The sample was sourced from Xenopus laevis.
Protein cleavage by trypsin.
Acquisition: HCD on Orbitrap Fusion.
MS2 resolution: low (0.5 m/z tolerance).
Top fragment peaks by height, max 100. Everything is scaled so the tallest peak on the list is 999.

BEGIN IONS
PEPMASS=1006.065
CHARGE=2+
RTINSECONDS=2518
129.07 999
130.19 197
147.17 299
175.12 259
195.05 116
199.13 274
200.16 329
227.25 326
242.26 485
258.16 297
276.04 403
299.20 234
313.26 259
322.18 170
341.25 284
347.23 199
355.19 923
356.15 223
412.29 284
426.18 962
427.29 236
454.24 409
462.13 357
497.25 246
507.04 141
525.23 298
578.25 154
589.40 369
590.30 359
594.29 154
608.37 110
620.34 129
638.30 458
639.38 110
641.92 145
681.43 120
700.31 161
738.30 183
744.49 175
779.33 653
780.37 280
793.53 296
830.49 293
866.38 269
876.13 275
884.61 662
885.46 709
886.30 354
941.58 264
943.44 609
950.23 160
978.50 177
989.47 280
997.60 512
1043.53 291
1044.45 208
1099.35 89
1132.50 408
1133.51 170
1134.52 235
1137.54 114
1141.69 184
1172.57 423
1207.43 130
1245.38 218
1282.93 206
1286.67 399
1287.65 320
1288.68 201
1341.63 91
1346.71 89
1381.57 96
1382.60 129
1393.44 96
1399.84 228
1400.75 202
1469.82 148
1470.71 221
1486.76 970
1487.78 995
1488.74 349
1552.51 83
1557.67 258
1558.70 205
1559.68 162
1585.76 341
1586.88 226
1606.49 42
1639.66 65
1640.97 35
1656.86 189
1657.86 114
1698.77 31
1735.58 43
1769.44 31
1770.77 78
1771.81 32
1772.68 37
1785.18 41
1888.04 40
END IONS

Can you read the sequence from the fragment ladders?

A neutral mass of 2010.115 Da follows from the precursor at m/z 1006.065 with charge 2+.

y series, C-terminal residue first, counted from water plus a proton (19.018):
y1 147.17: +128.15 = K/Q
y2 276.04: +128.87 = E
y3 347.23: +71.19 = A
y5 589.40: +242.17 = a mass that would fit E + L/I, or K/Q + N
y7 830.49: +241.09 = a mass that would fit K/Q + L/I
y9 1043.53: +213.04 = a mass that would fit G + R, or N + V
y10 1172.57: +129.04 = E
y11 1286.67: +114.10 = N
y12 1399.84: +113.17 = L/I
y13 1486.76: +86.92 = S
y14 1585.76: +99.00 = V
y15 1656.86: +71.10 = A
y16 1785.18: +128.32 = K/Q
Taking the last y ion from MH+ leaves 225.94 = a mass that would fit E + P, or L/I + L/I

Start at 1.007 (a proton) and follow the b series from the N-terminus:
b2 227.25: +226.24 = a mass that would fit E + P, or L/I + L/I
b3 355.19: +127.94 = K/Q
b4 426.18: +70.99 = A
b5 525.23: +99.05 = V

So far the sequence reads <gap 226.24>(K/Q)AVSLNE<gap 213.04><gap 241.09><gap 242.17>AE(K/Q), with masses in place of the unread parts. Leu and Ile weigh the same, so both are written L.

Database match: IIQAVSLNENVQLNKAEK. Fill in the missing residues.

- II: calculated 226.168, observed 226.24
- NV: calculated 213.111, observed 213.04
- QL: calculated 241.143, observed 241.09
- NK: calculated 242.138, observed 242.17
Its calculated mass is 2010.111 Da, and the precursor gives 2010.115.

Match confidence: near certain, 99%
Explained peaks: y1-H2O = 129.07, y1 = 147.17, a2 = 199.13, b2 = 227.25, y2-H2O = 258.16, y2 = 276.04, y3 = 347.23, b3 = 355.19, b3 isotope = 356.15, b4 = 426.18, b4 isotope = 427.29, a5 = 497.25, b5 = 525.23, y5 = 589.40, b6-H2O = 594.29, y12²⁺ = 700.31, y14²⁺ = 793.53, y7 = 830.49, y9 = 1043.53, y9 isotope = 1044.45, y10 = 1172.57, y11 = 1286.67, y11 isotope = 1287.65, y12-NH3 = 1382.60, y12 = 1399.84, y12 isotope = 1400.75, y13-NH3 = 1469.82, y13 = 1486.76, y13 isotope = 1487.78, y14 = 1585.76, y14 isotope = 1586.88, y15-NH3 = 1639.66, y15 = 1656.86, y15 isotope = 1657.86, y16 = 1785.18